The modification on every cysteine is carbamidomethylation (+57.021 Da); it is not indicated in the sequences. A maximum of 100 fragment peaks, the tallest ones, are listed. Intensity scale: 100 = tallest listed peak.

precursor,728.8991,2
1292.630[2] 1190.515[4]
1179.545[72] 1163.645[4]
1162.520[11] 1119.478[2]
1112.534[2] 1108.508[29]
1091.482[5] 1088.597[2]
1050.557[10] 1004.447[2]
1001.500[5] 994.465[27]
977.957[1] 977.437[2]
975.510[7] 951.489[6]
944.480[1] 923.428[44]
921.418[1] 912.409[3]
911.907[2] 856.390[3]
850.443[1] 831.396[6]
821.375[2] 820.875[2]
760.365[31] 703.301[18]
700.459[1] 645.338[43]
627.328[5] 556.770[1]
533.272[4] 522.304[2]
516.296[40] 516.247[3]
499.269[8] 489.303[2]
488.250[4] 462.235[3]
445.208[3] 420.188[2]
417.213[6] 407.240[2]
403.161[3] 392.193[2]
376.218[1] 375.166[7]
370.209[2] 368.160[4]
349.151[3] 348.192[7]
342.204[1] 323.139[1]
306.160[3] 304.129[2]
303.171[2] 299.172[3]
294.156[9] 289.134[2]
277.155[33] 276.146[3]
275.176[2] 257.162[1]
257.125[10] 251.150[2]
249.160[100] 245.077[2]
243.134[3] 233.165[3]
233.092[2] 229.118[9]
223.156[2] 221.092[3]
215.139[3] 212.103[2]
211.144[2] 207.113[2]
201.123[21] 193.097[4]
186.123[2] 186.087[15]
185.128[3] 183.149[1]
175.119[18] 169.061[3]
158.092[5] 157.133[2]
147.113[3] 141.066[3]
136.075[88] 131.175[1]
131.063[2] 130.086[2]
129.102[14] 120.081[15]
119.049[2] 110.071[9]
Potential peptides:
* GVHIVTVNDYLAR (confidence 98%)
Calculated mass: 1455.7834 Da
Bonds covered: 6 of 12
Neutral mass: 1455.784 Da
Order not fixed by the main ion series: G1-H3, V7-D9, Y10-A12
What each peak is: 110.071 is H immonium, 129.102 is a2, 136.075 is Y immonium, 158.092 is y1-NH3, 175.119 is y1, 276.146 is b3-H2O, 294.156 is b3, 407.240 is b4, 417.213 is y7-NH3(2+), 522.304 is y4, 850.443 is y7, 951.489 is y8, 1050.557 is y9, 1163.645 is y10
Looks chimeric with: YIANAYDEPLMR (2+), giving 277.155 is b2, 306.160 is y2, 348.192 is b3, 462.235 is b4, 516.296 is y4, 533.272 is b5, 645.338 is y5, 760.365 is y6, 923.428 is y7, 994.465 is y8, 1108.508 is y9, 1179.545 is y10, 1292.630 is y11

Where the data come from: Proteolysis was carried out with trypsin. Setup: Orbitrap Exploris 480, HCD.